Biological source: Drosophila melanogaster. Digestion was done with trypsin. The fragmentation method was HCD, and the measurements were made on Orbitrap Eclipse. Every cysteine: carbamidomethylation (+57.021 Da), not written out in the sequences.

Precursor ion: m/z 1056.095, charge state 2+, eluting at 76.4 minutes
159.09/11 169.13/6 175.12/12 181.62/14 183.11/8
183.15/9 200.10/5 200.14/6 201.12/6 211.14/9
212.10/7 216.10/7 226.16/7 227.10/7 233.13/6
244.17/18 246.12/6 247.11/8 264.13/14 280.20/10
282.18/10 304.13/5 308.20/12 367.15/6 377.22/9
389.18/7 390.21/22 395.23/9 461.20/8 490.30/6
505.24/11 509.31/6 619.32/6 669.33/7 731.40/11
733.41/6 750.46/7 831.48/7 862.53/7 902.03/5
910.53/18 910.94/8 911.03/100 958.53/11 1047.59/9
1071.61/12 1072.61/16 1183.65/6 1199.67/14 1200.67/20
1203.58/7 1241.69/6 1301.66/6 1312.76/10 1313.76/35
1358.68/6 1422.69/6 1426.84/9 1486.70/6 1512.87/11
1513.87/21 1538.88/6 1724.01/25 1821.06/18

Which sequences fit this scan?
QYPPISLLQLQVLIDTNR
How sure: high

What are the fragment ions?
175.12 → y1
264.13 → a2
308.20 → internal-PPI
389.18 → b3
390.21 → y3
395.23 → internal-PPIS
505.24 → y4
731.40 → y6
910.53 → y16²⁺
958.53 → y8
1047.59 → prec-NH3²⁺
1071.61 → y9
1072.61 → y9 isotope
1199.67 → y10
1200.67 → y10 isotope
1312.76 → y11
1512.87 → y13

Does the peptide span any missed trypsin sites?
There are none.

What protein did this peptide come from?
Large ribosomal subunit protein uL15m (mRpL15, Q8T9L3), residues 91 to 108.

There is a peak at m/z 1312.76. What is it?
m/z 1312.76 corresponds to y11, i.e. the last 11 residues (LQLQVLIDTNR), charge 1+.